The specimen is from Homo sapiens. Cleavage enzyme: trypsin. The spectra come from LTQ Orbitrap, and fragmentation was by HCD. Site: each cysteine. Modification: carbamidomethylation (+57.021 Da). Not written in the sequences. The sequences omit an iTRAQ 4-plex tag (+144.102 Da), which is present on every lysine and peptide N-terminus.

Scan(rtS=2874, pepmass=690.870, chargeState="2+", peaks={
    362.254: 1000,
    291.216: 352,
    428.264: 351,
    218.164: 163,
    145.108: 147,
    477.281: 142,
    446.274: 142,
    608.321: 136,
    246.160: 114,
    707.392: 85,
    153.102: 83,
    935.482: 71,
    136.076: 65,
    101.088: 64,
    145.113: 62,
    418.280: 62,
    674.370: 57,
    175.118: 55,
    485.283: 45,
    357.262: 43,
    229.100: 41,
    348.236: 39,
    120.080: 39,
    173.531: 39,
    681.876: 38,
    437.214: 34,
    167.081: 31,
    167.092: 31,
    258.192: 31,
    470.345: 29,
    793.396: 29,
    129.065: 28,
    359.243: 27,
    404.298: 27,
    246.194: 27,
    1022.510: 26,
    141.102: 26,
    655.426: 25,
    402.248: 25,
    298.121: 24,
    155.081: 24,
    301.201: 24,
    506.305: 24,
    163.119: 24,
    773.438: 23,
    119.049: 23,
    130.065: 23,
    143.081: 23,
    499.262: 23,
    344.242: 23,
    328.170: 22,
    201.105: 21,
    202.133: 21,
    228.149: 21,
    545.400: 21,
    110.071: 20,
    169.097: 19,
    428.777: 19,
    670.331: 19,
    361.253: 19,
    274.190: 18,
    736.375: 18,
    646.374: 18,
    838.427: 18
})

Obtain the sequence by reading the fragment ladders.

Neutral precursor mass: 1379.725 Da, from m/z 690.870 at charge 2+.

y series from the C-terminal end, starting value H2O + H+ (19.018):
y1 291.216: +272.198 = K(+144.10)
y2 362.254: +71.038 = A
y3 477.281: +115.027 = D
y4 608.321: +131.040 = M
y5 707.392: +99.071 = V
y6 838.427: +131.035 = M
y7 935.482: +97.055 = P
y8 1022.510: +87.028 = S
Intact peptide (MH+) less the final y ion: 358.22 = a gap that may be L/I + T, after taking off the terminal +144.10 (this step gives no order)

Here is the b series, read from the N-terminus and starting from a proton (1.007):
b1 246.160: +245.153 = T with the terminal +144.10
b2 359.243: +113.083 = L/I
b3 446.274: +87.031 = S
b5 674.370: +228.096 = a gap that may be D + L/I, or E + V, or M + P, or N + N (this step gives no order)
b6 773.438: +99.068 = V

The matched sequence, TISPMVMDAK, has a theoretical mass of 1379.740 Da. Telling L from I takes more than these masses.

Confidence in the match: probable
Peak assignments: 291.22 -> y1; 362.25 -> y2; 477.28 -> y3; 608.32 -> y4; 707.39 -> y5; 838.43 -> y6; 935.48 -> y7; 1022.51 -> y8; 246.16 -> b1; 359.24 -> b2; 446.27 -> b3; 674.37 -> b5; 773.44 -> b6; 274.19 -> y1-NH3; 344.24 -> y2-H2O; 428.26 -> b3-H2O; 218.16 -> a1; 418.28 -> a3; 646.37 -> a5; 681.88 -> prec-H2O^2; 201.11 -> int PM-CO; 229.10 -> int PM; 328.17 -> int PMV